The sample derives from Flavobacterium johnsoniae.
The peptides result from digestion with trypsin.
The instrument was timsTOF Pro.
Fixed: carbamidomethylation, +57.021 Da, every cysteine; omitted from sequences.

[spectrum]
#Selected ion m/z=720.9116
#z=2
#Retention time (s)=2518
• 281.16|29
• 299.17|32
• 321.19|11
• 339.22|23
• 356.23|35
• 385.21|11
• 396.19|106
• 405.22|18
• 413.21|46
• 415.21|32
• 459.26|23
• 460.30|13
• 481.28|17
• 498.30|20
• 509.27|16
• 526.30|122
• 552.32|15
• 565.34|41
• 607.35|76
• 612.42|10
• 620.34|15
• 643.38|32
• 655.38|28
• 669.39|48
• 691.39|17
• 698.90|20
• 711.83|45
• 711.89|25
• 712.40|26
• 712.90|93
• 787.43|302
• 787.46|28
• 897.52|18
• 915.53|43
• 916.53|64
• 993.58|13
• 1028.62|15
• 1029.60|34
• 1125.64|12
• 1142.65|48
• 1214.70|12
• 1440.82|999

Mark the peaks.
1440.82 [prec], 787.43 [y7], 526.30 [b5], 396.19 [b4-NH3], 607.35 [y11²⁺], 1142.65 [y10], 413.21 [b4], 915.53 [y8], 356.23 [internal-NIK], 299.17 [b3], 281.16 [b3-H2O], 655.38 [y12-NH3²⁺], 712.40 [prec-NH3²⁺], 498.30 [a5], 897.52 [y8-H2O], 509.27 [b5-NH3], 1028.62 [y9], 993.58 [b9], 385.21 [y7-H2O²⁺]

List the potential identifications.
NLANIKPLETTAR
Conf.: 0.99

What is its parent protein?
Fjo10 (fjo10, Q9EZL5), residues 27 to 39.

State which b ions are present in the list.
b3, b4, b5 and b9.

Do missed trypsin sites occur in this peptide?
Missed cleavages: none.